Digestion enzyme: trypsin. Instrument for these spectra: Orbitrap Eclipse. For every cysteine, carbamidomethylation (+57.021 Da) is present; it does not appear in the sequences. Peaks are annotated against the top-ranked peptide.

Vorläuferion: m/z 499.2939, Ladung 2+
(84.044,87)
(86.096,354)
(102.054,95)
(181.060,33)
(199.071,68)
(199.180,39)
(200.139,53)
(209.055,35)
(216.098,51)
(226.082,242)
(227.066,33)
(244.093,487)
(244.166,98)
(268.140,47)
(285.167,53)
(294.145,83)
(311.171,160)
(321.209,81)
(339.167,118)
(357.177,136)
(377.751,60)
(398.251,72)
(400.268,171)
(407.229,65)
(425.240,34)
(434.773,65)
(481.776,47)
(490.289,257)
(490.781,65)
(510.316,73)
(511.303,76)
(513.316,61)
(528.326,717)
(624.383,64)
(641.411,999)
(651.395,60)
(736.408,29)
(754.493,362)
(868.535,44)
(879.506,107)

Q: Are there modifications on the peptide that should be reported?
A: No modification to report.

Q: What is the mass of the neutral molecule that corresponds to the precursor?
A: (m/z − 1.00728) × 2 = 996.573 Da.

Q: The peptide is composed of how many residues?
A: Residues: 8.

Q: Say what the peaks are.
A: immonium E-H2O 84.04; immonium L/I 86.10; a1 102.05; a2 216.10; b2-H2O 226.08; b2-NH3 227.07; b2 244.09; y2 244.17; int. QR 285.17; y5 2+ 321.21; b3-H2O 339.17; b3 357.18; y6 2+ 377.75; int. IQR 398.25; y3 400.27; y7 2+ 434.77; prec-H2O 2+ 490.29; prec-NH3 2+ 490.78; y4-H2O 510.32; y4-NH3 511.30; y4 528.33; y5-NH3 624.38; y5 641.41; b6-H2O 736.41; y6 754.49; y7 868.54

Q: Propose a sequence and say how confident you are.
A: ENIIQRPK - 99%

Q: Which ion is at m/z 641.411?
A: Peak at m/z 641.411, assigned y5: the last 5 residues (IQRPK), charge 1+.

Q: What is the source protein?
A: Alveolin domain containing intermediate filament IMC1 (ALV1, A0A125YFV7), residues 174 to 181.

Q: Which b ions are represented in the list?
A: b2 and b3.